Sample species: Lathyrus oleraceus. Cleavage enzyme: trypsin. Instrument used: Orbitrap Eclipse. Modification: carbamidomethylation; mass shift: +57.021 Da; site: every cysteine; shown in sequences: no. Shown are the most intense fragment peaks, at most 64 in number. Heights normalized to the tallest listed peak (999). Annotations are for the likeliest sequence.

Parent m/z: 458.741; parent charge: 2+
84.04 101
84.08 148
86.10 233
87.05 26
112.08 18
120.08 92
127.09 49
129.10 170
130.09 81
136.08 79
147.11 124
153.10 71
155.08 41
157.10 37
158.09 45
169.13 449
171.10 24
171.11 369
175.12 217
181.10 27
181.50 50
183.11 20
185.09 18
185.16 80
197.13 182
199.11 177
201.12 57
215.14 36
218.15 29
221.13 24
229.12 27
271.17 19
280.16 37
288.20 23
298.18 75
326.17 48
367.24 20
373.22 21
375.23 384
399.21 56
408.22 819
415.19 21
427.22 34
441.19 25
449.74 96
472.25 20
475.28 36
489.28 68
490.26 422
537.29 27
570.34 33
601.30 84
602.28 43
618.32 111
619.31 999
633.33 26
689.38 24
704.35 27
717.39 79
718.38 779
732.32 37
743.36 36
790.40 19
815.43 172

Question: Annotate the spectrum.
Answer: y1+ +R at 175.12, y2+ +L at 288.20, y3+ +S at 375.23, y4+ +N[Deamidated] at 490.26, y5+ +E at 619.31, y6+ +V at 718.38, y7+ +P at 815.43, y7++ at 408.22, b2+ +TP at 199.11, b3+ +V at 298.18, b4+ +E at 427.22, y1-NH3+ at 158.09, y2-NH3+ at 271.17, y4-H2O+ at 472.25, y5-H2O+ at 601.30, y5-NH3+ at 602.28, y7-H2O++ at 399.21, b2-H2O+ at 181.10, b3-H2O+ at 280.16, a2+ at 171.11, prec-H2O++ at 449.74, internal PV-CO at 169.13, internal SL-H2O at 183.11, internal PV at 197.13, internal SL at 201.12, internal VE at 229.12, internal PVE at 326.17, imm. E-H2O at 84.04, imm. L/I at 86.10

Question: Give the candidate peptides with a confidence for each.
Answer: TPVEN[Deamidated]SLR
P(correct): 99%

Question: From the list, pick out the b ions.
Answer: b2, b3 and b4.

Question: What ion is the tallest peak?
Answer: The ion observed at m/z 619.31 is y5+. It represents the last 5 residues (ENSLR), charge 1+.

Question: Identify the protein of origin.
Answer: Stromal 70 kDa heat shock-related protein, chloroplastic (HSP70, Q02028, Pisum sativum), residues 379 to 386 (not unique: other genes encoding it, 2).

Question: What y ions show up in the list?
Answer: y1, y2, y3, y4, y5, y6 and y7.